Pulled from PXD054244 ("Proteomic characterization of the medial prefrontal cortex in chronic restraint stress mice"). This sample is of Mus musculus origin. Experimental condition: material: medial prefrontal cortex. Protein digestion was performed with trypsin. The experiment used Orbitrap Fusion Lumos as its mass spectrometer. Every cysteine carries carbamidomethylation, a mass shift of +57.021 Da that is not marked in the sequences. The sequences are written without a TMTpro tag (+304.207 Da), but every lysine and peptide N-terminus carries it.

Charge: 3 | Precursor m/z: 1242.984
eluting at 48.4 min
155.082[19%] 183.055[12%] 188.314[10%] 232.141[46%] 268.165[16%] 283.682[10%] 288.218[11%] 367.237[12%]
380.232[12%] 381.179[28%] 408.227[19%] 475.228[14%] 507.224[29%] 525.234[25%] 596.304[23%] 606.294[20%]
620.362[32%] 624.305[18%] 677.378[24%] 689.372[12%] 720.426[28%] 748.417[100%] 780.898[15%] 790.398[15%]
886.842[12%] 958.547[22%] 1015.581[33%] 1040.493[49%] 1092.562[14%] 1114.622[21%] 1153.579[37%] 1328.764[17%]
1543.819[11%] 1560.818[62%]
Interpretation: SLDGAPIGVVDQSPPGEGSVPGPGVISYTTIQDGR
P(correct): 90%
Organism: Mus musculus
Neutral mass: 3725.930 Da
Ions assigned: y2 232.141, y4 475.228, y7 790.398, y9 1040.493, y10 1153.579, y15 1560.818, y15 2+ 780.898, y22 2+ 1092.562, b3 620.362, b4 677.378, b5 748.417, b7 958.547, b8 1015.581, b9 1114.622, b11 1328.764, b13 1543.819, a5 720.426, internal PG 155.082, internal PIG 268.165, internal PIGV 367.237, internal PPGE 381.179, internal PGPGV 408.227, internal PPGEGS 525.234